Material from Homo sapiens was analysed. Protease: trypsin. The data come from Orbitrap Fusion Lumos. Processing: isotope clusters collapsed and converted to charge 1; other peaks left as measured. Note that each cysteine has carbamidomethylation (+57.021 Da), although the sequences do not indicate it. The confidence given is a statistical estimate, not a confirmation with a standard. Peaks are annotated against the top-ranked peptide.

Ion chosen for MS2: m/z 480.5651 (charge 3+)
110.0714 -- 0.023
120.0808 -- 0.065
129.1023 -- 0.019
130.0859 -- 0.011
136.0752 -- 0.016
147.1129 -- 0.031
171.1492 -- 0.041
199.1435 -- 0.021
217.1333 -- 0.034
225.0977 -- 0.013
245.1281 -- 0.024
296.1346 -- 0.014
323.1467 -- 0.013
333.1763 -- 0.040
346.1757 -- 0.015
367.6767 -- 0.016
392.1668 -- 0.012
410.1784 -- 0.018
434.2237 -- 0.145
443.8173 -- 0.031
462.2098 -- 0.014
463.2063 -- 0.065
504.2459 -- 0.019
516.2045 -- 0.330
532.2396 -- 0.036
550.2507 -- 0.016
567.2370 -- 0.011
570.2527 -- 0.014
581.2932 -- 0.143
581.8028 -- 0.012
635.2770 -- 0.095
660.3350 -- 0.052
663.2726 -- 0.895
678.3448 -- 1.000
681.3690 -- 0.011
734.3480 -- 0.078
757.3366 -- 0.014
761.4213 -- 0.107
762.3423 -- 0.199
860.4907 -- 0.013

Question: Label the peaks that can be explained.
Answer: 120.0808 is immonium F, 129.1023 is y1-H2O, 130.0859 is y1-NH3, 147.1129 is y1, 217.1333 is internal PF-CO, 245.1281 is internal PF, 333.1763 is y3, 346.1757 is internal PFT, 434.2237 is y4, 516.2045 is b4, 532.2396 is internal PFTGE, 581.2932 is y5, 635.2770 is a5, 660.3350 is y6-H2O, 663.2726 is b5, 678.3448 is y6, 734.3480 is a6, 762.3423 is b6

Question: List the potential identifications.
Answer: {"DREDFVPFTGEK": "very high, 99%"}

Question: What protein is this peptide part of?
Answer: Tropomodulin-2 (TMOD2, Q9NZR1), residues 82 to 93.

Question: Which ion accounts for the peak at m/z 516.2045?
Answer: mz=516.2045; ion=b4; description=the first 4 residues (DRED), charge 1+

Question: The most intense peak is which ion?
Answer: mz=678.3448; ion=y6; description=the last 6 residues (PFTGEK), charge 1+